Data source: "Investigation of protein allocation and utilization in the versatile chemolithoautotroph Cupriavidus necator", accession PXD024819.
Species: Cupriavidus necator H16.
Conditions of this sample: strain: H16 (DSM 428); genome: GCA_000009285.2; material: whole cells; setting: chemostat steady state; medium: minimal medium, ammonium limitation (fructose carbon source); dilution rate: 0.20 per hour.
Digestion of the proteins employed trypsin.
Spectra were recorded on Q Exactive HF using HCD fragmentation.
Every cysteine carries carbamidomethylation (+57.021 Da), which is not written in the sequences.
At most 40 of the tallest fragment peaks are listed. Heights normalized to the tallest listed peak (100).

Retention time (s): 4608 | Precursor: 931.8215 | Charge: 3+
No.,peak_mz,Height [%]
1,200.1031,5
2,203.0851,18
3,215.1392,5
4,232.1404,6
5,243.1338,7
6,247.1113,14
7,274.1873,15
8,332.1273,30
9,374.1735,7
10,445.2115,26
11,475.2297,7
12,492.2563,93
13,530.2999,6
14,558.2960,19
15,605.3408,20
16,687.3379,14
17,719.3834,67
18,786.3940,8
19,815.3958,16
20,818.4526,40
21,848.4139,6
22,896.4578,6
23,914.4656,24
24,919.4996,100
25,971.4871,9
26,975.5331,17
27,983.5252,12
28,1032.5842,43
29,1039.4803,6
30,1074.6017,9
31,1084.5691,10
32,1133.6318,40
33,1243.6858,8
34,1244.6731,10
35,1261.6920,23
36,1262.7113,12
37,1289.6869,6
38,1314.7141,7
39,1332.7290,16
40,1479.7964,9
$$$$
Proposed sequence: AMELLEQVGLTEFAQTLTVNLPYGR (firm)
Modifications: none; Formula: C125H201N31O39S; Calculated monoisotopic mass: 2792.4419 Da; Mass error: +0.3 ppm; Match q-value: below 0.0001; Stretches of unproven order: A1-M2, T11-E12, P22-Y23, G24-R25
Fragment ions: 200.1031 internal AQ, 203.0851 b2+, 215.1392 internal LT, 232.1404 y2+, 243.1338 internal EL, 332.1273 b3+, 374.1735 internal MEL, 445.2115 b4+, 475.2297 y4-NH3+, 492.2563 y4+, 530.2999 a5+, 558.2960 b5+, 605.3408 y5+, 687.3379 b6+, 719.3834 y6+, 815.3958 b7+, 818.4526 y7+, 896.4578 b8-H2O+, 914.4656 b8+, 919.4996 y8+, 971.4871 b9+, 1032.5842 y9+, 1084.5691 b10+, 1133.6318 y10+, 1243.6858 y11-H2O+, 1244.6731 y11-NH3+, 1261.6920 y11+, 1314.7141 y12-H2O+, 1332.7290 y12+, 1479.7964 y13+